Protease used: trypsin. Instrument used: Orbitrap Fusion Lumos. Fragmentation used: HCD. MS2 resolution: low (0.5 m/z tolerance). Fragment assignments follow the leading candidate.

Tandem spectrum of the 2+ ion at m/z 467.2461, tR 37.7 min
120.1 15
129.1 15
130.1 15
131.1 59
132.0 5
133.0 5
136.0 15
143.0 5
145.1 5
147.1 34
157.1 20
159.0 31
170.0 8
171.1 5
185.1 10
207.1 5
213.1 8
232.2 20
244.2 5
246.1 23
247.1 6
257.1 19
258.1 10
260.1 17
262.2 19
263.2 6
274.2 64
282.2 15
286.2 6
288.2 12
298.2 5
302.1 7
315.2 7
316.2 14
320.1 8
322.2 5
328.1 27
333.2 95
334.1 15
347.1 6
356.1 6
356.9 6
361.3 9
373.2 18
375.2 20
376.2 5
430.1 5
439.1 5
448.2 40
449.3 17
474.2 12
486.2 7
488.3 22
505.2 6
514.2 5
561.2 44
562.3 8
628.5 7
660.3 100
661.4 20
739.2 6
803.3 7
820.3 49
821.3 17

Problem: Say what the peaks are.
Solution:
147.1 y1
333.2 y2
448.2 y3
561.2 y4
660.3 y5
820.3 y6
274.2 b2
373.2 b3
486.2 b4
129.1 y1-H2O
315.2 y2-H2O
316.2 y2-NH3
803.3 y6-NH3
257.1 b2-NH3
356.1 b3-NH3
246.1 a2
159.0 immonium W
449.3 y3 isotope
562.3 y4 isotope
661.4 y5 isotope
821.3 y6 isotope

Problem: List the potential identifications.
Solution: LC(+57.02)VIDWK
Chance of being right: 0.99